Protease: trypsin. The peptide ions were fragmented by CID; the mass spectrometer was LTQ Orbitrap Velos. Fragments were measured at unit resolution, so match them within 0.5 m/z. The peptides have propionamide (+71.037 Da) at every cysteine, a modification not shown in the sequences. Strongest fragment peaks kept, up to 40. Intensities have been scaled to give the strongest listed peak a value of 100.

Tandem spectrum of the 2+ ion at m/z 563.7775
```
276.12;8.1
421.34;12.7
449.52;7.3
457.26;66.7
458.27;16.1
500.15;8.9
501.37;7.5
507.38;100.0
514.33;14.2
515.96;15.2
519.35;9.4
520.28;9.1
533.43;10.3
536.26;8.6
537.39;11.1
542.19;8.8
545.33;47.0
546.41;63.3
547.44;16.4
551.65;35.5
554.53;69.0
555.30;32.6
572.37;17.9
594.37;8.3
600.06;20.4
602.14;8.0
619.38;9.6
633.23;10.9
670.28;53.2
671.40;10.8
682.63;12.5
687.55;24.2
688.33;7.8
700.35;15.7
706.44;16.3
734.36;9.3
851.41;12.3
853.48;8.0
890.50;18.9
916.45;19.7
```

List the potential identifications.
1. LPSEQDPQGR: near certain, 99%

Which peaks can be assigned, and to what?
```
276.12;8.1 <?>
421.34;12.7 <?>
449.52;7.3 <y8-H2O^2>
457.26;66.7 <y4>
458.27;16.1 <y4 isotope>
500.15;8.9 <?>
501.37;7.5 <?>
507.38;100.0 <y9^2>
514.33;14.2 <?>
515.96;15.2 <?>
519.35;9.4 <?>
520.28;9.1 <?>
533.43;10.3 <?>
536.26;8.6 <?>
537.39;11.1 <?>
542.19;8.8 <?>
545.33;47.0 <?>
546.41;63.3 <?>
547.44;16.4 <?>
551.65;35.5 <?>
554.53;69.0 <p-H2O^2>
555.30;32.6 <?>
572.37;17.9 <y5>
594.37;8.3 <?>
600.06;20.4 <?>
602.14;8.0 <?>
619.38;9.6 <?>
633.23;10.9 <?>
670.28;53.2 <b6>
671.40;10.8 <b6 isotope>
682.63;12.5 <?>
687.55;24.2 <?>
688.33;7.8 <?>
700.35;15.7 <y6>
706.44;16.3 <?>
734.36;9.3 <?>
851.41;12.3 <?>
853.48;8.0 <?>
890.50;18.9 <?>
916.45;19.7 <y8>
```

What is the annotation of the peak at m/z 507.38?
It is y9^2 at m/z 507.38: the last 9 residues (PSEQDPQGR), charge 2+.

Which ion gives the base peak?
Identity of m/z 507.38: y9^2 - the last 9 residues (PSEQDPQGR), charge 2+.

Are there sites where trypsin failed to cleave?
There are none.

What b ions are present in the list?
b6.